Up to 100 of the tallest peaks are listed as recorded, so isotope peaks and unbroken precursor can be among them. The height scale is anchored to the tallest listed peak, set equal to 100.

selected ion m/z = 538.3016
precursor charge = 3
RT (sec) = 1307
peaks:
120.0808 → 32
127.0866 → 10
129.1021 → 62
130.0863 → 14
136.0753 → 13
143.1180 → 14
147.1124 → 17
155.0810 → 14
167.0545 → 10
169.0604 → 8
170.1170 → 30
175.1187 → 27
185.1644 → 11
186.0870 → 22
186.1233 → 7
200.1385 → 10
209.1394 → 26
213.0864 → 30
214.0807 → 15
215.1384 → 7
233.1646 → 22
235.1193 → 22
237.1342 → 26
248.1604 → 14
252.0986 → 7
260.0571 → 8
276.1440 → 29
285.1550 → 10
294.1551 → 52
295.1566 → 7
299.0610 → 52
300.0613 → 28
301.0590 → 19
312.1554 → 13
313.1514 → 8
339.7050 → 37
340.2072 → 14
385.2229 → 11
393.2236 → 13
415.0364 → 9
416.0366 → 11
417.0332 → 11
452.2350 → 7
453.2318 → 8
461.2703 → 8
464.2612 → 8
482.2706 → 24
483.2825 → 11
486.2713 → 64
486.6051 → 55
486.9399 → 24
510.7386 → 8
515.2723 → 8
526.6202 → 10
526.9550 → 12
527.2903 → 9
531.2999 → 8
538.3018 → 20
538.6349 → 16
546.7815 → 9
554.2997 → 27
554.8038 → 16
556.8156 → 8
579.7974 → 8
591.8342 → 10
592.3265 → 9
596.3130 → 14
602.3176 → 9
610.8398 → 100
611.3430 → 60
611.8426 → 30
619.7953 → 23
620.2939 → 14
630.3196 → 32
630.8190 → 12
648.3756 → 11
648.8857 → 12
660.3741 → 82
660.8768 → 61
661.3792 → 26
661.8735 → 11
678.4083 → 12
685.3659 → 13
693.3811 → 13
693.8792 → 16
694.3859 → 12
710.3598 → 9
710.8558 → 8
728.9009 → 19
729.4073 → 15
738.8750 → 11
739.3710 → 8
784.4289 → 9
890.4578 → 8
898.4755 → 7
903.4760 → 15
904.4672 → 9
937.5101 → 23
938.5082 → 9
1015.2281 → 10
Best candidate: GVHVITVNDYLARR (confidence 90%)
Mass error: -1.0 ppm; Cleavages seen: 6 of 13; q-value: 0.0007; Source protein: Protein translocase subunit SecA (secA, B8H392); Location: 124-137; Protein's organism: Caulobacter vibrioides; Stretches of unproven order: G1-V2, T6-D9, Y10-R13
Annotation:
* 129.1021 = a2
* 136.0753 = Y immonium
* 175.1187 = y1
* 276.1440 = b3-H2O
* 294.1551 = b3
* 295.1566 = b3 13C
* 339.7050 = y5^2+
* 340.2072 = y5^2+ 13C
* 393.2236 = b4
* 486.2713 = y12^3+
* 486.6051 = y12^3+ 13C
* 486.9399 = y12^3+ 13C2
* 538.3018 = parent^3+
* 538.6349 = parent^3+ 13C
* 554.2997 = y9^2+
* 554.8038 = y9^2+ 13C
* 610.8398 = y10^2+
* 611.3430 = y10^2+ 13C
* 611.8426 = y10^2+ 13C2
* 660.3741 = y11^2+
* 660.8768 = y11^2+ 13C
* 661.3792 = y11^2+ 13C2
* 678.4083 = y5
* 728.9009 = y12^2+
* 729.4073 = y12^2+ 13C

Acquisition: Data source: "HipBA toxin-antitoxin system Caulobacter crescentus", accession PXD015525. The sample comes from Caulobacter vibrioides NA1000. Experimental condition: strain: NA1000; material: cells; genotype: wild type; time: exponential phase; medium: PYE; extract: SCX fraction, IMAC phosphopeptide enrichment. Proteins were digested with trypsin. Peptides were fragmented with HCD and the spectra were recorded on Q Exactive.